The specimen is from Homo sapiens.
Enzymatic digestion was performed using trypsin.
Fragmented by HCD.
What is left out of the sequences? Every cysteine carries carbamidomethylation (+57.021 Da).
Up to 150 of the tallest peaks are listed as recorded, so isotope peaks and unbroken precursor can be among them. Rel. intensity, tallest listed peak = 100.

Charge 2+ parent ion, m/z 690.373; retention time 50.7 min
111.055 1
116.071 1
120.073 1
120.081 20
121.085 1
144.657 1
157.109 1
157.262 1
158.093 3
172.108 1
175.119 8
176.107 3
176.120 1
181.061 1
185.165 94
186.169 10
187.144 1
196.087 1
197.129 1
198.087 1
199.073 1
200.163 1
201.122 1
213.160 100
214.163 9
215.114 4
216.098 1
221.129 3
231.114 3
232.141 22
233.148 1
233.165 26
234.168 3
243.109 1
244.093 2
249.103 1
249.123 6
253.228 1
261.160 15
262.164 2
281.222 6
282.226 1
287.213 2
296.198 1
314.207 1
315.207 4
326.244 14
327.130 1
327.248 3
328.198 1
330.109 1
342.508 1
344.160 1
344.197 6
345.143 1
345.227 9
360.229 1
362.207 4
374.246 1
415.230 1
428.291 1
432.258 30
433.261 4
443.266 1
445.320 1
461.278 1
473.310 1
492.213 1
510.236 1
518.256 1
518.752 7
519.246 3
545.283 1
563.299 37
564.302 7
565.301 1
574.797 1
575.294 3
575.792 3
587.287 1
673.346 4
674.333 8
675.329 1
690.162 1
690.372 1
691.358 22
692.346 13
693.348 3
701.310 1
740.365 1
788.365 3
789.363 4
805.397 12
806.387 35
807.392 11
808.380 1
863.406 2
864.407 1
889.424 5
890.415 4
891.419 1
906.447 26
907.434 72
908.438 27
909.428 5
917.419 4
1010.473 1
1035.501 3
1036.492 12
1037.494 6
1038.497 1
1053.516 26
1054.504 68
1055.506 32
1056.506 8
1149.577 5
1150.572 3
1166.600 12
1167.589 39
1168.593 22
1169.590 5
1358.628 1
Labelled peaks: 120.081 (immonium F) | 121.085 (immonium F iso1) | 157.109 (y1-H2O) | 158.093 (y1-NH3) | 175.119 (y1) | 176.120 (y1 iso1) | 185.165 (a2) | 186.169 (a2 iso1) | 198.087 (internal TN-H2O) | 201.122 (internal SI) | 213.160 (b2) | 214.163 (b2 iso1) | 215.114 (y2-NH3) | 216.098 (internal TN) | 221.129 (internal FT-CO) | 231.114 (internal FT-H2O) | 232.141 (y2) | 233.165 (internal IF-CO) | 234.168 (internal IF-CO iso1) | 244.093 (internal NQ[Deamidated]) | 249.123 (internal FT) | 261.160 (internal IF) | 262.164 (internal IF iso1) | 326.244 (b3) | 327.130 (internal TNQ[Deamidated]-H2O) | 327.248 (b3 iso1) | 328.198 (y3-NH3) | 344.197 (internal IFT-H2O) | 345.143 (internal TNQ[Deamidated]) | 345.227 (y3) | 360.229 (internal VIF) | 362.207 (internal IFT) | 415.230 (y4-NH3) | 432.258 (y4) | 433.261 (y4 iso1) | 445.320 (a4) | 461.278 (internal VIFT) | 473.310 (b4) | 492.213 (internal FTNQ[Deamidated]) | 518.752 (y9-H2O++) | 519.246 (y9-NH3++) | 545.283 (y5-H2O) | 563.299 (y5) | 564.302 (y5 iso1) | 565.301 (y5 iso2) | 575.294 (y10-H2O++) | 575.792 (y10-H2O++ iso1) | 674.333 (y6-H2O) | 690.372 (precursor++) | 692.346 (y6) | 693.348 (y6 iso1) | 788.365 (y7-H2O) | 789.363 (y7-NH3) | 806.387 (y7) | 807.392 (y7 iso1) | 889.424 (y8-H2O) | 890.415 (y8-NH3) | 891.419 (y8-NH3 iso1) | 907.434 (y8) | 908.438 (y8 iso1) | 1036.492 (y9-H2O) | 1037.494 (y9-H2O iso1) | 1038.497 (y9-H2O iso2) | 1054.504 (y9) | 1055.506 (y9 iso1) | 1056.506 (y9 iso2) | 1149.577 (y10-H2O) | 1150.572 (y10-H2O iso1) | 1167.589 (y10) | 1168.593 (y10 iso1) | 1169.590 (y10 iso2)
Proposed peptides:
#1 LVIFTNQ[Deamidated]MSIGR - fairly high, 85%
#2 LVIFTN[Deamidated]QMSIGR - very low, 15%
The peaks do not settle the modification site.
PTMs: deamidation on Q7
Elemental formula: C61H102N16O18S
Calculated mass: 1378.7279 Da
Source protein: Bifunctional polynucleotide phosphatase/kinase (PNKP, Q96T60)
Species: Homo sapiens